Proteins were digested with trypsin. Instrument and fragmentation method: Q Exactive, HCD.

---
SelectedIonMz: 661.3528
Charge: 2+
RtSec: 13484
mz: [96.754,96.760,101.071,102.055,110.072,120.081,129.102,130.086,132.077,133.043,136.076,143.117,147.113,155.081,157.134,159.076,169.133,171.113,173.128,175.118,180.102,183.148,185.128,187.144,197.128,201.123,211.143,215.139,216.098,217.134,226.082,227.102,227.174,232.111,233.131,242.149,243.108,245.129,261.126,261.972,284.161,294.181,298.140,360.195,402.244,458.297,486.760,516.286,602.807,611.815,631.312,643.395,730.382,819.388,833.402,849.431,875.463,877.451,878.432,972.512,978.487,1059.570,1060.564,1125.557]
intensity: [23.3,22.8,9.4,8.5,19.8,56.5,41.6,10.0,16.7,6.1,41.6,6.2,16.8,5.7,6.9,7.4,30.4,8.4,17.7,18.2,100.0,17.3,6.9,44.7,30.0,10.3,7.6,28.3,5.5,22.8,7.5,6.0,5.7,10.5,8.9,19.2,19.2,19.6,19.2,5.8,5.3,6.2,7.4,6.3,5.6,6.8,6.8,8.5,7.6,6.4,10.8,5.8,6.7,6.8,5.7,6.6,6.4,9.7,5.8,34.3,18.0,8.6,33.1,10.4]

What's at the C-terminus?
Arginine [R].

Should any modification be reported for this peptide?
No modifications to list.

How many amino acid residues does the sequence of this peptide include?
Length: 12 residues.

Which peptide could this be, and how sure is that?
VPFTFVDVGGQR - 0.90

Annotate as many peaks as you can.
120.08: imm(F), 169.13: a2, 197.13: b2, 243.11: int. GGQ, 175.12: y1, 978.49: y9, 631.31: y6, 1125.56: y10, 877.45: y8, 101.07: imm(Q), 516.29: y5, 602.81: y11-H2O++, 730.38: y7, 611.82: y11++, 360.20: y3

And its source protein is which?
Uncharacterized protein (TRIADDRAFT_49927, B3RQB5, Trichoplax adhaerens), residues 186 to 197.

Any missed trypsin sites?
Count: 0.

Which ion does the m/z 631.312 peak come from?
m/z 631.312, ion y6, the last 6 residues (DVGGQR), charge 1+.

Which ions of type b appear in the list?
b2.